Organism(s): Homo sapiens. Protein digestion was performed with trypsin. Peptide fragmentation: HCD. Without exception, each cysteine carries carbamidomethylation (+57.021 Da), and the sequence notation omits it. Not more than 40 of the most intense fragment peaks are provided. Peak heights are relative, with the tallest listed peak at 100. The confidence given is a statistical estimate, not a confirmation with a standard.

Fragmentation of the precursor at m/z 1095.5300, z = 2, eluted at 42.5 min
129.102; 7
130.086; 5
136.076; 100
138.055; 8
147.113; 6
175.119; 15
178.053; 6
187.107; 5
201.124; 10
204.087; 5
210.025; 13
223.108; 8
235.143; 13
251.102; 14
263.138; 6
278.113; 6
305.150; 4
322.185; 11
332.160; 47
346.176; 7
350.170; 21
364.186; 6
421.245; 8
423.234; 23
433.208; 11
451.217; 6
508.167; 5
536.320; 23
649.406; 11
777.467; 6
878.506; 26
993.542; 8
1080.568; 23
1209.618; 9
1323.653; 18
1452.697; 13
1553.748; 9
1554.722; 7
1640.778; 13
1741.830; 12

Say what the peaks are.
136.076 is imm(Y), 332.160 is b3-H2O, 878.506 is y7, 1080.568 is y9, 536.320 is y4, 423.234 is y3, 350.170 is b3, 1323.653 is y11, 175.119 is y1, 251.102 is SY internal, 1640.778 is y14, 235.143 is YV-CO internal, 1452.697 is y12, 1741.830 is y15, 322.185 is y2, 649.406 is y5, 201.124 is VT internal, 1553.748 is y13, 1209.618 is y10, 993.542 is y8, 223.108 is SY-CO internal, 346.176 is YVT-H2O internal, 364.186 is YVT internal, 451.217 is SYVT internal, 263.138 is YV internal, 777.467 is y6, 187.107 is b2

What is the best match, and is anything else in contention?
1. VSYVTSTENESDTQILTFR (confidence 0.99)

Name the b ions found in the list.
b2 and b3.